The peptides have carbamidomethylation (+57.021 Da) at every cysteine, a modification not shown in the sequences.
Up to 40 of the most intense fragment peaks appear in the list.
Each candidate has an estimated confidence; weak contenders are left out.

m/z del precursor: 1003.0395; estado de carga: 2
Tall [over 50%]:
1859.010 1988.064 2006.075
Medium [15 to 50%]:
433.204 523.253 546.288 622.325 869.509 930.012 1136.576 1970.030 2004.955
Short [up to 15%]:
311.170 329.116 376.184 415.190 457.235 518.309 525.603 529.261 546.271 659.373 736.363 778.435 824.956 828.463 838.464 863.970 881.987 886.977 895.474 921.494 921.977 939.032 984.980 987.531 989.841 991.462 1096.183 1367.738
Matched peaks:
| m/z | ion |
|---|---|
| 433.204 | y4 |
| 546.288 | y5 |
| 659.373 | y6 |
| 869.509 | y8 |
| 376.184 | b3 |
| 523.253 | b4 |
| 622.325 | b5 |
| 736.363 | b6 |
| 1136.576 | b10 |
| 1859.010 | b17 |
| 930.012 | b17(2+) |
| 415.190 | y4-18 |
| 529.261 | y5-17 |
| 991.462 | b9-17 |
| 778.435 | b14-17(2+) |
| 828.463 | b15-18(2+) |
| 921.494 | b17-17(2+) |
Match: EFVFVNNGTKPLIITNAQ (0.99)
Modified residues: none | Elemental formula: C92H145N23O27 | Precursor mass error: -1.8 ppm | Explained intensity: 54% | Bonds covered: 9 of 17 | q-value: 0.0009 | Species: Flavobacterium johnsoniae | Neutral mass: 2004.064 Da | Cleavage: one end was not made by the enzyme | Residues the ladder does not order: E1-V3, N7-K10, P11-L12, T15-A17

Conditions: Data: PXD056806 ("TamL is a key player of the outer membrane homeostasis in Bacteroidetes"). The sample derives from Flavobacterium johnsoniae. Sample conditions: medium: CYE medium. The enzyme used for digestion was trypsin. The peptides were measured on timsTOF Pro.